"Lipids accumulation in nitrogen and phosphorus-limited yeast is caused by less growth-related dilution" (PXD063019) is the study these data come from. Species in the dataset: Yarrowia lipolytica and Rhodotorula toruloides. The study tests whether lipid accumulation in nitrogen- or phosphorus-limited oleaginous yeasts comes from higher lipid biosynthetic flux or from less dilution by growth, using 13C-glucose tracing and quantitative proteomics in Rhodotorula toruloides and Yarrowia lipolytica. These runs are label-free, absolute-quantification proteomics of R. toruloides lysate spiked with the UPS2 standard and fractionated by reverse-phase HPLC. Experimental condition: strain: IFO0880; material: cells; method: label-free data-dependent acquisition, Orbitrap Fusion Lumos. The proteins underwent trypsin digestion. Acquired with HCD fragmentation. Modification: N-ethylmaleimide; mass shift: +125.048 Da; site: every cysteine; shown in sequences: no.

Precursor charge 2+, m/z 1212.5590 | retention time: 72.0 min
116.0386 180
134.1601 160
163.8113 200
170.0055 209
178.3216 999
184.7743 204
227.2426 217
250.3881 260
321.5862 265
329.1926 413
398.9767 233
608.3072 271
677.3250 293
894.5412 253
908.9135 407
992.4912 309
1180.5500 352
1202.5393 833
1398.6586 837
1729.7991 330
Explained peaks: 329.1926 -> y(3) +PGR, 1202.5393 -> y(11), 1398.6586 -> y(13) +PV, 1729.7991 -> y(16) +PSM[Oxidation], 908.9135 -> y(17)(2+) +S, 608.3072 -> b(5), 677.3250 -> b(6)-H2O
Sequences that fit:
- YPSFISPSM[Oxidation]PVPTSSEDWAPGR [60%]
- anything else [40%]
Precursor neutral mass: 2423.103 Da